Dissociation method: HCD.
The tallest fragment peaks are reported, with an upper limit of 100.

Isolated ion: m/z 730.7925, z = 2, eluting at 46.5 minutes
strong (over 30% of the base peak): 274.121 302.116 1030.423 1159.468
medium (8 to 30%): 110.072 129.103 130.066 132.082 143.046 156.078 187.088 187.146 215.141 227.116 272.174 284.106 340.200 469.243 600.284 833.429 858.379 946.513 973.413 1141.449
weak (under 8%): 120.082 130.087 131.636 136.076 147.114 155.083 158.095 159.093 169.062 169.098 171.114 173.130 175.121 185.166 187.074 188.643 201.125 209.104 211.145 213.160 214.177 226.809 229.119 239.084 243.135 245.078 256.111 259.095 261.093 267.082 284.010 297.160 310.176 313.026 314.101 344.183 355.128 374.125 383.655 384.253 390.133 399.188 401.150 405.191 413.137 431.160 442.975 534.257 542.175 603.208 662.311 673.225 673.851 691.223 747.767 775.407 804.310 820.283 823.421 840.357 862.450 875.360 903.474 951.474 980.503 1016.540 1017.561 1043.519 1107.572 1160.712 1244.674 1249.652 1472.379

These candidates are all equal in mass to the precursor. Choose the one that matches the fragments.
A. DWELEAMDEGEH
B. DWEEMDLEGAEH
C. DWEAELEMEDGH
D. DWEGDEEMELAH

D fits best.

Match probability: 0.99
Matched peaks: 110.072 immonium H; 156.078 y1; 159.093 immonium W; 169.062 int EG-H2O; 187.074 int EG; 209.104 y2-H2O; 215.141 int EL-CO; 227.116 y2; 243.135 int EL; 245.078 int DE; 259.095 int EE; 261.093 int EM; 274.121 a2; 284.106 b2-H2O; 302.116 b2; 340.200 y3; 374.125 int DEE; 431.160 b3; 469.243 y4; 600.284 y5; 603.208 b5; 840.357 y7-H2O; 858.379 y7; 1030.423 y9; 1141.449 y10-H2O; 1159.468 y10